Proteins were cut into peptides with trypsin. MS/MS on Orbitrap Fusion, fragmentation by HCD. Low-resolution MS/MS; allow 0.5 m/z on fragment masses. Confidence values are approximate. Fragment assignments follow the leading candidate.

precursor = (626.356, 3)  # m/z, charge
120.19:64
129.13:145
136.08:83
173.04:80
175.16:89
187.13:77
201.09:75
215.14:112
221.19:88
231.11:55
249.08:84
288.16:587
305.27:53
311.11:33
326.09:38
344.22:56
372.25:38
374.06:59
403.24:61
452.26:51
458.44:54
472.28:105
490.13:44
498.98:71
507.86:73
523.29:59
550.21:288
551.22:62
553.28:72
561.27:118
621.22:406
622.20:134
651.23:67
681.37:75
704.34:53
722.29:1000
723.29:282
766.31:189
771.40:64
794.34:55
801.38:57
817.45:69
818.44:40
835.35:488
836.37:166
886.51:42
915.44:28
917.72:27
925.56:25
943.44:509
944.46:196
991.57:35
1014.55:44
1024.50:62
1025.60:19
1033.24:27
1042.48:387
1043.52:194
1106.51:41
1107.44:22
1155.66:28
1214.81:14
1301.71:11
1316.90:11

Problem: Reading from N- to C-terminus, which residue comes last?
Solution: Arginine, R.

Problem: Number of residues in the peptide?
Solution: Residues: 17.

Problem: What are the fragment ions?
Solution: 175.16 y1 | 288.16 y2 | 403.24 y3 | 550.21 y4 | 621.22 y5 | 311.11 y5++ | 722.29 y6 | 835.35 y7 | 991.57 y9 | 1106.51 y10 | 249.08 b2 | 490.13 b4 | 561.27 b5 | 771.40 b7 | 886.51 b8 | 943.44 b9 | 1042.48 b10 | 1155.66 b11 | 704.34 y6-H2O | 817.45 y7-H2O | 231.11 b2-H2O | 1024.50 b10-H2O | 221.19 a2 | 472.28 b9++ or b4-H2O | 551.22 y4 13C | 622.20 y5 13C | 723.29 y6 13C | 836.37 y7 13C | 944.46 b9 13C | 1025.60 b10-H2O 13C | 1043.52 b10 13C | 1107.44 y10 13C

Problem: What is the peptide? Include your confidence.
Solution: FTLKAPIDGVITAFDLR (prob. 99%)

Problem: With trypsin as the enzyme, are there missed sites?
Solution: 1 missed, following K4.

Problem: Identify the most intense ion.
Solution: The annotation at m/z 722.29 is y6, which stands for the last 6 residues (TAFDLR), charge 1+.

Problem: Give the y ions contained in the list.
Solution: y1, y2, y3, y4, y5, y6, y7, y9 and y10.